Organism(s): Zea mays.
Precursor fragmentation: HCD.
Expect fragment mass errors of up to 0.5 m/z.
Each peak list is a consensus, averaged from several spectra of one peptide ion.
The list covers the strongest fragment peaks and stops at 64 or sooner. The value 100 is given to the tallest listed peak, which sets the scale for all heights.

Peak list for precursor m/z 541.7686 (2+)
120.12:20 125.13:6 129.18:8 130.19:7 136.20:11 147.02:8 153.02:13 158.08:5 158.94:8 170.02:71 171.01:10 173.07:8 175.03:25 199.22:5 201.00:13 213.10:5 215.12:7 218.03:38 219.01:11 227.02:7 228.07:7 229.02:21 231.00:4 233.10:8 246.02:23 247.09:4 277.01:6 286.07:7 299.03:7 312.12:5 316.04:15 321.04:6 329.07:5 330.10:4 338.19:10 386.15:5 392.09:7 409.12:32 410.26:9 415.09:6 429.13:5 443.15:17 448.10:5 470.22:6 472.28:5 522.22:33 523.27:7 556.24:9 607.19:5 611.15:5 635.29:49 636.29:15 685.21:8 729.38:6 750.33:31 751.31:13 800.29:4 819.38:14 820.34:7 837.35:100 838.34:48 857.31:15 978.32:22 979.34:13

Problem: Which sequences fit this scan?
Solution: NMSDLIAYR
Conf.: 0.99
Not ruled out: none found

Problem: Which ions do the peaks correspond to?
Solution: y_1-17 (158.08), y_1 (175.03), a_2 (218.03), b_2-17 (229.02), b_2 (246.02), b_3-17 (316.04), y_2-17 (321.04), y_2 (338.19), y_3-17 (392.09), y_3 (409.12), y_3 isotope (410.26), b_4 (448.10), y_4 (522.22), y_4 isotope (523.27), y_5 (635.29), y_5 isotope (636.29), y_6 (750.33), y_6 isotope (751.31), y_7-18 (819.38), y_7 (837.35), y_7 isotope (838.34)

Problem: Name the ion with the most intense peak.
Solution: For m/z 837.35, the assignment is y_7: the last 7 residues (SDLIAYR), charge 1+.

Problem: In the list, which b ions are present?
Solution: b2 and b4.

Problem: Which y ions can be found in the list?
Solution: y1, y2, y3, y4, y5, y6 and y7.

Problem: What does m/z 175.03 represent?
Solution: The peak at m/z 175.03 belongs to y_1, i.e. the last residue (R), charge 1+.